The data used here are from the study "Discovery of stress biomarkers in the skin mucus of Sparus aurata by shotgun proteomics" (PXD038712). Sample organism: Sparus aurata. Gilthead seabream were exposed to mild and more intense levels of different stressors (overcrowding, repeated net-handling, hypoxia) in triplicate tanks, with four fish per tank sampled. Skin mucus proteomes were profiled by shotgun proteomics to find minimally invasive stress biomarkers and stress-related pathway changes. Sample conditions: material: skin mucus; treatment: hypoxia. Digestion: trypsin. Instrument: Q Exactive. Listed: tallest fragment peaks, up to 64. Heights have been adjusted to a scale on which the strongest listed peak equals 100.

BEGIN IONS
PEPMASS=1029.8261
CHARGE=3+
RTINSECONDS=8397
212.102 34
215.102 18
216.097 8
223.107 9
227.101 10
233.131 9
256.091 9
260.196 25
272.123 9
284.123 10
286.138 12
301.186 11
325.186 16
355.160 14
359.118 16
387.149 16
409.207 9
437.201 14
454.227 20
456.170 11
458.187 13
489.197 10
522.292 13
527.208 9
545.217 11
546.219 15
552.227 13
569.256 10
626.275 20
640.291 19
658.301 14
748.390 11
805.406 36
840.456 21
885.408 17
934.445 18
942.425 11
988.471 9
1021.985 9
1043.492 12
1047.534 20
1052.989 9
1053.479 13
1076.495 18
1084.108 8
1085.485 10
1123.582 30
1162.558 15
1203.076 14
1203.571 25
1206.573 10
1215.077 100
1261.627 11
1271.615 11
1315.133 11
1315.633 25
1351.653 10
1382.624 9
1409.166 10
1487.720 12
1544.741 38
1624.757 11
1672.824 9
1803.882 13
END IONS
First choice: GDVDASLPNIEGDMKGPEVDIEGPEFDIK via the M+1 peak (good, 90%)
Modifications: none
Calculated mass: 3085.4438 Da
Observed mass: 3086.456 Da (M+1 peak)
Stretches of unproven order: G1-V3, P8-I10, G12-D13, P17-E18, P24-E25, F26-D27, I28-K29
Explained peaks: 212.102 = internal PN, 215.102 = internal DV, 227.101 = internal PE, 260.196 = y2, 272.123 = b3, 284.123 = internal GPE, 286.138 = internal VDA, 325.186 = internal LPN, 387.149 = b4, 454.227 = internal PNIE, 458.187 = b5, 489.197 = internal PEFD, 522.292 = y4, 527.208 = b6-H2O, 545.217 = b6, 546.219 = b6 isotope, 626.275 = internal PNIEGD, 640.291 = b7-H2O, 658.301 = b7, 748.390 = y6, 805.406 = y7, 934.445 = y8, 988.471 = y18++, 1047.534 = y9, 1052.989 = y19++, 1162.558 = y10, 1206.573 = y22-NH3++, 1215.077 = y22++, 1261.627 = y11, 1271.615 = y23++, 1315.133 = y24++, 1315.633 = y24++ isotope, 1487.720 = y13, 1544.741 = y14, 1672.824 = y15, 1803.882 = y16